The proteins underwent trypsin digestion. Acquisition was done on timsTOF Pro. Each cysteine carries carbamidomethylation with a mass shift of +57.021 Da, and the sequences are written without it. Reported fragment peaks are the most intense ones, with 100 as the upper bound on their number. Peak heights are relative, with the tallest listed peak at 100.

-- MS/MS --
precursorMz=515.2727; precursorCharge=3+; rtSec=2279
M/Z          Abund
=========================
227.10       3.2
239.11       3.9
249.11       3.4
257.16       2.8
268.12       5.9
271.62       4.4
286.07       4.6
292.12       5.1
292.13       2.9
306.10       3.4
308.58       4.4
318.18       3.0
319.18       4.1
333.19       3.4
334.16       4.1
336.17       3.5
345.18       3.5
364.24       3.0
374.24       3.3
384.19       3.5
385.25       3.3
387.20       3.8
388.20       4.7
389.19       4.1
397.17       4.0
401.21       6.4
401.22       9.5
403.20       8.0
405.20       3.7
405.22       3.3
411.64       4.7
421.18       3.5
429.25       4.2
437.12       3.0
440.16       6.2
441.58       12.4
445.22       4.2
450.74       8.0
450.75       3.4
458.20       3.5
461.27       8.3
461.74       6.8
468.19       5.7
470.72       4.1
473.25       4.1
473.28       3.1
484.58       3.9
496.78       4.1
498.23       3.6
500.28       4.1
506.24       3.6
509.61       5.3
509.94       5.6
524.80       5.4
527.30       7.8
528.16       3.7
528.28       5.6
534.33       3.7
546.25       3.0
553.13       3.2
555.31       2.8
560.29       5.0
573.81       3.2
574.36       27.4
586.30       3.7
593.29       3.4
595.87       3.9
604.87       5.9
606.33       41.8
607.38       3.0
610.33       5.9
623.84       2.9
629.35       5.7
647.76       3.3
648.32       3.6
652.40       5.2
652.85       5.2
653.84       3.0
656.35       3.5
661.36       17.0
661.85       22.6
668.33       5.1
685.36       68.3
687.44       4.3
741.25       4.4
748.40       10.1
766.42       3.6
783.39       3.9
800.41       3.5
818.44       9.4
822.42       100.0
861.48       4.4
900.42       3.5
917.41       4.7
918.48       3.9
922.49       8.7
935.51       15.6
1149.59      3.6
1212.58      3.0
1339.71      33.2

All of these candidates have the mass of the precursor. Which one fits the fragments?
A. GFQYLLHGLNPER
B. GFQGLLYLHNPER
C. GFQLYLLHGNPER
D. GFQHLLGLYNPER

A; GFQYLLHGLNPER.

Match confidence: firm
Explained peaks: 227.10 -> internal-PE, 292.13 -> internal-QY, 364.24 -> internal-LLH, 384.19 -> y3-NH3, 401.22 -> y3, 403.20 -> y7-NH3++, 498.23 -> y4-NH3, 524.80 -> y9++, 527.30 -> internal-YLLH, 606.33 -> y10++, 610.33 -> y5-H2O, 661.36 -> y11-H2O++, 661.85 -> y11-NH3++, 685.36 -> y6, 822.42 -> y7, 918.48 -> y8-NH3, 935.51 -> y8, 1339.71 -> y11